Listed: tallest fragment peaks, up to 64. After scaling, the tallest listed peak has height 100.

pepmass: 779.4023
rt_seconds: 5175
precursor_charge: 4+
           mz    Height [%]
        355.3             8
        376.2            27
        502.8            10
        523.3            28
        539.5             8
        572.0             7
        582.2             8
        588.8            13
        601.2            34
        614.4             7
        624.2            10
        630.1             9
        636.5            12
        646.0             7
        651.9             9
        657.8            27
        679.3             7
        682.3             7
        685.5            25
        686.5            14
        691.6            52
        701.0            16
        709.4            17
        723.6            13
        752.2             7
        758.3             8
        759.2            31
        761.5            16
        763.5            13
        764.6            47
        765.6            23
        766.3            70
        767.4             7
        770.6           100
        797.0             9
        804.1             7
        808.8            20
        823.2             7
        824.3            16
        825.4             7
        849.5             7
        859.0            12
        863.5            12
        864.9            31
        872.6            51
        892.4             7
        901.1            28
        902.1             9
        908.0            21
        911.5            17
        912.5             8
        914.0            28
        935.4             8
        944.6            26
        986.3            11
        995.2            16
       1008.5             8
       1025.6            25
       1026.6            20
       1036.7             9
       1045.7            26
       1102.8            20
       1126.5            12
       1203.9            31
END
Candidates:
- [+229.1629]-K[+229.1629]IAELEEEQSQGSTTNSDWM[+15.9949]K[+229.1629] (confidence 0.99)
Modifications: a TMT 6/10/11-plex tag on the N-terminus, a TMT 6/10/11-plex tag on K1, oxidation on M20 and a TMT 6/10/11-plex tag on K21
Elemental formula: C124[13C]12H219N30[15N]3O47S
Error: +0.2 ppm
Share of listed intensity explained: 42%
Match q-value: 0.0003
Organism: Homo sapiens
Observed mass: 3113.580 Da
Ions assigned:
mz,ion
355.3,y3++
376.2,y1
523.3,y2
572.0,b6++
614.4,y8++
636.5,b7++
657.8,y9++
701.0,b8++
709.4,y3
808.8,b10++
824.3,y4
825.4,y4 isotope
863.5,b11-H2O++
872.6,b11++
901.1,b12++
911.5,y5
912.5,y5 isotope
935.4,b13-H2O++
944.6,b13++
995.2,b14++
1008.5,y6-NH3
1025.6,y6
1026.6,y6 isotope
1036.7,b15-H2O++
1045.7,b15++
1102.8,b16++
1126.5,y7
1203.9,b18++

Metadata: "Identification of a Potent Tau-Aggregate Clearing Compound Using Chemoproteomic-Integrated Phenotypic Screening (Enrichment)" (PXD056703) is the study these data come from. The origin of the sample is Homo sapiens. The sample: strain: SH-SY5Y; material: cell lysate; extract: streptavidin enrichment of probe-labelled proteins. Peptides were produced with trypsin as the protease. Recorded with CID fragmentation (instrument: Orbitrap Fusion Lumos). Fragment tolerance: 0.5 m/z.